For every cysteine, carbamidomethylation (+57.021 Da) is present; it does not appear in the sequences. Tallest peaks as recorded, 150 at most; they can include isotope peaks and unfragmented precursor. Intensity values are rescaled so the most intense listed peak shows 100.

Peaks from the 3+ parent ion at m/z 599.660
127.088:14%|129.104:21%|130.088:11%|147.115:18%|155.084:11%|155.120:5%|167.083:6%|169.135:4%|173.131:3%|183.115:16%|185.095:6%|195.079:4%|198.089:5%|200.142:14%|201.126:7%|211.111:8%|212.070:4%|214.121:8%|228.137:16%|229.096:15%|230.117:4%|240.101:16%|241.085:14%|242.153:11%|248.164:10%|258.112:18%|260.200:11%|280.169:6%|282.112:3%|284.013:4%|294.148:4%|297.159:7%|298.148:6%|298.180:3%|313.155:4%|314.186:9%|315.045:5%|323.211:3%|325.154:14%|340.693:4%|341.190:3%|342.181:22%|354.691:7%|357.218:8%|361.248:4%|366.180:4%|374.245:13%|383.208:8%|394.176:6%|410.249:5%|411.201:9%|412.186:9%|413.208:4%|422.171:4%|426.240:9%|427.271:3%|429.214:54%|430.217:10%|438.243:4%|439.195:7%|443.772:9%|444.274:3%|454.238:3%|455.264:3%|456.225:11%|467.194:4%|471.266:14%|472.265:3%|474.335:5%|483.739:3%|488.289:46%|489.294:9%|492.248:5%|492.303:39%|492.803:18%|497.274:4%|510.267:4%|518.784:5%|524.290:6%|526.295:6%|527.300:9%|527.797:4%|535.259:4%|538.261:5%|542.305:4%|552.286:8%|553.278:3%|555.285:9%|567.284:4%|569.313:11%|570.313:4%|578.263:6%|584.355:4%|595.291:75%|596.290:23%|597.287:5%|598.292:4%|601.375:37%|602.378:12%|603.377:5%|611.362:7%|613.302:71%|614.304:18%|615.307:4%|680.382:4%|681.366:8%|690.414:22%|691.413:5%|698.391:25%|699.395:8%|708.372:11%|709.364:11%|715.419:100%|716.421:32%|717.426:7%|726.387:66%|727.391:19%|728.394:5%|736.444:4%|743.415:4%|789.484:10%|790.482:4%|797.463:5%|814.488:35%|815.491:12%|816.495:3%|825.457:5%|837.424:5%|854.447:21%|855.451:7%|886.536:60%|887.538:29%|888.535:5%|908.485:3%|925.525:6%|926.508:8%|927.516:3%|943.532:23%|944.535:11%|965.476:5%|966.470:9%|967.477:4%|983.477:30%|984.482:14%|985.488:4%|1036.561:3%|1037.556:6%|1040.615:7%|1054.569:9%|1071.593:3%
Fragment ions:
m/z 129.104: y1-H2O
m/z 130.088: y1-NH3
m/z 147.115: y1
m/z 167.083: int(PS-H2O)
m/z 173.131: int(SL-CO)
m/z 183.115: b2-NH3
m/z 185.095: int(PS)
m/z 200.142: b2
m/z 201.126: int(SL)
m/z 214.121: int(VN)
m/z 228.137: int(NL)
m/z 229.096: int(NN)
m/z 230.117: int(QE-CO)
m/z 240.101: int(QE-H2O)
m/z 242.153: int(LQ)
m/z 258.112: int(QE)
m/z 260.200: y2
m/z 280.169: int(PSL-H2O)
m/z 297.159: b3-NH3
m/z 298.148: b6-H2O^2+
m/z 298.180: int(PSL)
m/z 314.186: b3
m/z 342.181: int(NLN)
m/z 354.691: b7-H2O^2+
m/z 357.218: y3-NH3
m/z 374.245: y3
m/z 411.201: b4-H2O
m/z 412.186: b4-NH3
m/z 413.208: int(DPSL)
m/z 426.240: int(PSLQ)
m/z 429.214: b4
m/z 430.217: b4 isotope
m/z 455.264: int(LNNI)
m/z 456.225: int(NLNN)
m/z 471.266: y4-NH3
m/z 472.265: y4-NH3 isotope
m/z 483.739: b9-NH3^2+
m/z 488.289: y4
m/z 489.294: y4 isotope
m/z 492.248: b9^2+
m/z 527.300: y9-H2O^2+
m/z 527.797: y9-H2O^2+ isotope
m/z 555.285: int(PSLQE)
m/z 595.291: b6-H2O
m/z 596.290: b6-H2O isotope
m/z 601.375: y5
m/z 602.378: y5 isotope
m/z 603.377: y5 2nd isotope
m/z 613.302: b6
m/z 614.304: b6 isotope
m/z 615.307: b6 2nd isotope
m/z 698.391: y6-NH3
m/z 699.395: y6-NH3 isotope
m/z 708.372: b7-H2O
m/z 709.364: b7-NH3
m/z 715.419: y6
m/z 716.421: y6 isotope
m/z 717.426: y6 2nd isotope
m/z 726.387: b7
m/z 727.391: b7 isotope
m/z 728.394: b7 2nd isotope
m/z 797.463: y7-NH3
m/z 814.488: y7
m/z 815.491: y7 isotope
m/z 816.495: y7 2nd isotope
m/z 837.424: b8-NH3
m/z 854.447: b8
m/z 855.451: b8 isotope
m/z 925.525: y8-H2O
m/z 926.508: y8-NH3
m/z 927.516: y8-NH3 isotope
m/z 943.532: y8
m/z 944.535: y8 isotope
m/z 965.476: b9-H2O
m/z 966.470: b9-NH3
m/z 967.477: b9-NH3 isotope
m/z 1054.569: y9-NH3
m/z 1071.593: y9
Peptide: KANDPSLQEVNLNNIK
Confidence in the match: near certain, 99%
Lower-ranked matches: none close
PTMs: none | Formula: C76H129N23O27 | Bonds covered: 13 of 15 | Precursor neutral mass: 1795.958 Da

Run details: The specimen is from Homo sapiens. Fragmentation: HCD.